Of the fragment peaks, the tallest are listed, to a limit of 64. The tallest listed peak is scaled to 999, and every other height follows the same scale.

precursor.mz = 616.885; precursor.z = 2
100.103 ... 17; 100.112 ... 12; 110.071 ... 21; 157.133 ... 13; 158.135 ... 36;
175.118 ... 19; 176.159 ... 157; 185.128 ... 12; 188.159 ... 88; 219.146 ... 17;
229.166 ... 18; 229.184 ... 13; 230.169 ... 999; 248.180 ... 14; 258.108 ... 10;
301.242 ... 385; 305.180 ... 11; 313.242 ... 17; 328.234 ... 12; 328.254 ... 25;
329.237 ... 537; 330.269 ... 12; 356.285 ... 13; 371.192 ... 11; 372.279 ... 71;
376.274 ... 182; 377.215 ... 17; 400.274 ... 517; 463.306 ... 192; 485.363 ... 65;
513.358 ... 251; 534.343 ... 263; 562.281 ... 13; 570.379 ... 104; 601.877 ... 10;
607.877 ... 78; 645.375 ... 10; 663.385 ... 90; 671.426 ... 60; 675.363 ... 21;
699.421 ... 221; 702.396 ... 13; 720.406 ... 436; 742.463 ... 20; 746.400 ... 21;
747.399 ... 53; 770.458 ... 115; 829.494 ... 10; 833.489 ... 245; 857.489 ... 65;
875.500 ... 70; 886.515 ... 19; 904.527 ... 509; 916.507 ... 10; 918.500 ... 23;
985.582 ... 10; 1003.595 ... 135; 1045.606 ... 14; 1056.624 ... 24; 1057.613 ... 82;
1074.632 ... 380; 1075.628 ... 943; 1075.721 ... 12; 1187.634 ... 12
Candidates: {"[+229.1629]-VALGEASK[+229.1629]": "confident"}
PTMs: a TMT 6/10/11-plex tag on the N-terminus and a TMT 6/10/11-plex tag on K8
Calculated monoisotopic mass: 1231.7542 Da
Observed mass: 1231.755 Da
Labelled peaks: 376.27 is y1; 463.31 is y2; 534.34 is y3; 663.39 is y4; 720.41 is y5; 833.49 is y6; 904.53 is y7; 329.24 is b1; 400.27 is b2; 513.36 is b3; 570.38 is b4; 699.42 is b5; 770.46 is b6; 857.49 is b7; 645.38 is y4-H2O; 702.40 is y5-H2O; 886.52 is y7-H2O; 301.24 is a1; 372.28 is a2; 485.36 is a3; 671.43 is a5; 742.46 is a6; 829.49 is a7; 607.88 is precursor-H2O++; 157.13 is AL-CO internal; 185.13 is AL internal; 258.11 is GEA internal; 371.19 is ALGE internal; 230.17 is cleaved tag

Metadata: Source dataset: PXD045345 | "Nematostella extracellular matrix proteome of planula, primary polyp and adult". Organism: Nematostella vectensis. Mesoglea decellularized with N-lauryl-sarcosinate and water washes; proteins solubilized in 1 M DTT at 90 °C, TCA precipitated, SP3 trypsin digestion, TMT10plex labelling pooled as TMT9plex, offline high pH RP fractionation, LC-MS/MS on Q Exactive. Experimental condition: material: decellularized mesoglea (extracellular matrix). Protein digestion was performed with trypsin. Acquisition instrument: Q Exactive.